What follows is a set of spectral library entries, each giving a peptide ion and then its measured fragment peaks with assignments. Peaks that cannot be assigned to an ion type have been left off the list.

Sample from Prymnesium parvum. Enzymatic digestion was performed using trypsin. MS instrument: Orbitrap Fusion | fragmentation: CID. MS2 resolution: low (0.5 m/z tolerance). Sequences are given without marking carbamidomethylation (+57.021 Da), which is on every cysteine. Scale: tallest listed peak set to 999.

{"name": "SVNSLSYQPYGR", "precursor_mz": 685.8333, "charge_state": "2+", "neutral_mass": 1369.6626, "peaks": [[232.2,55,"y2"],[301.2,28,"b3"],[370.2,55,"b4-H2O"],[388.1,51,"b4"],[395.2,31,"y3"],[473.3,56,"a5"],[483.3,302,"b5-H2O"],[492.3,977,"y4"],[501.3,176,"b5"],[570.3,73,"b6-H2O"],[588.3,90,"b6"],[592.8,199,"y10^2"],[602.3,31,"y5-H2O"],[620.3,335,"y5"],[621.3,76,"y5+i"],[677.0,317,"parent-H2O^2"],[733.3,81,"b7-H2O"],[751.4,58,"b7"],[783.4,292,"y6"],[861.5,125,"b8-H2O"],[870.4,999,"y7"],[871.3,16,"y7+i"],[879.4,357,"b8"],[983.5,97,"y8"],[1070.6,84,"y9"],[1139.6,51,"b10"],[1184.6,69,"y10"],[1196.6,15,"b11"]]}
Assignment confidence: confident

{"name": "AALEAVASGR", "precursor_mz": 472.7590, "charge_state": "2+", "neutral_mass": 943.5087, "peaks": [[175.1,229,"y1"],[232.2,578,"y2"],[256.2,171,"b3"],[319.2,608,"y3"],[385.2,366,"b4"],[390.2,904,"y4"],[438.3,999,"b5-H2O"],[456.3,709,"b5"],[489.3,628,"y5"],[555.3,360,"b6"],[560.4,254,"y6"],[626.4,176,"b7"],[685.4,163,"a8"]]}
Assignment confidence: confident

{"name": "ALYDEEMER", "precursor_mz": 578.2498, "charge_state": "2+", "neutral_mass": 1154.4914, "peaks": [[185.1,176,"b2"],[304.2,112,"y2"],[348.2,120,"b3"],[435.1,136,"y3"],[463.2,132,"b4"],[486.3,472,"y7^2"],[542.7,44,"y8^2"],[546.3,79,"y4-H2O"],[564.3,171,"y4"],[568.8,386,"parent-H2O^2"],[693.4,126,"y5"],[721.3,58,"b6"],[808.3,444,"y6"],[852.3,42,"b7"],[971.4,999,"y7"],[981.5,39,"b8"]]}
Assignment confidence: confident

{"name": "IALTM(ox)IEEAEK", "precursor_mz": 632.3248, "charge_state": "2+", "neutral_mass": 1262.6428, "peaks": [[270.3,95,"a3"],[298.2,252,"b3"],[347.2,115,"y3"],[399.3,144,"b4"],[476.2,246,"y4"],[540.3,616,"y9^2"],[575.8,104,"y10^2"],[605.3,308,"y5"],[623.4,999,"parent-H2O^2"],[659.4,119,"b6"],[718.3,248,"y6"],[788.3,125,"b7"],[865.4,210,"y7"],[917.5,97,"b8"],[966.4,516,"y8"],[967.5,274,"y8+i"],[1079.6,295,"y9"],[1080.5,214,"y9+i"],[1117.5,231,"b10"]]}
Assignment confidence: confident